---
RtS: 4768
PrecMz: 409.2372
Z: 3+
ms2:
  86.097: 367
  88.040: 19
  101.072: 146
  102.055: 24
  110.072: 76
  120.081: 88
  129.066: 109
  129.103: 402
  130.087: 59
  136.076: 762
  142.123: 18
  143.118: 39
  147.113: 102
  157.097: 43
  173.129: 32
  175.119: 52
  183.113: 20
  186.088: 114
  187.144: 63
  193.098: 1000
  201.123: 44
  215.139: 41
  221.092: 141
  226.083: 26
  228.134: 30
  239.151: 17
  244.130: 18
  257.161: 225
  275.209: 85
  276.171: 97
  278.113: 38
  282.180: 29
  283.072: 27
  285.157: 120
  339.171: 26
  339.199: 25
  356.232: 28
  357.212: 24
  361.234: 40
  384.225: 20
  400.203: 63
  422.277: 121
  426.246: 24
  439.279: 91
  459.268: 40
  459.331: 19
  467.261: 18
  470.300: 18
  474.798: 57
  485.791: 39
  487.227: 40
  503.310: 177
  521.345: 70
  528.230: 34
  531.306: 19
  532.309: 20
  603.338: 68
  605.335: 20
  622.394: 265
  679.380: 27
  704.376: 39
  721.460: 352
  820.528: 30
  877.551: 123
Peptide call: GYGAGVVTVFKK [very high, 99%]
Mass error: +2.5 ppm
Intensity explained: 75%
Organism: Homo sapiens
Measured neutral mass: 1224.690 Da
Residues whose order the peaks leave open: G1-Y2
Annotation:
a2: 193.10
immonium Y: 136.08
y1-H2O: 129.10
y6: 721.46
y5: 622.39
y10++: 503.31
internal-GA-CO: 101.07
b2: 221.09
y8: 877.55
y3: 422.28
internal-GAGV: 285.16
internal-GAG: 186.09
internal-GA: 129.07
y1: 147.11
internal-FK: 276.17
y8++: 439.28
immonium F: 120.08
y2: 275.21
y4: 521.35
y1-NH3: 130.09
y9++: 474.80
internal-VT: 201.12
internal-GV: 157.10
b6-H2O: 487.23
y6++: 361.23
b3: 278.11
internal-VT-CO: 173.13
internal-AGV: 228.13
y7: 820.53
internal-GVVT: 357.21
internal-VT-H2O: 183.11

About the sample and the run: In terms of species, the sample is from Homo sapiens. Conditions of this sample: material: glioblastoma cell line cells. Fragmentation used: HCD.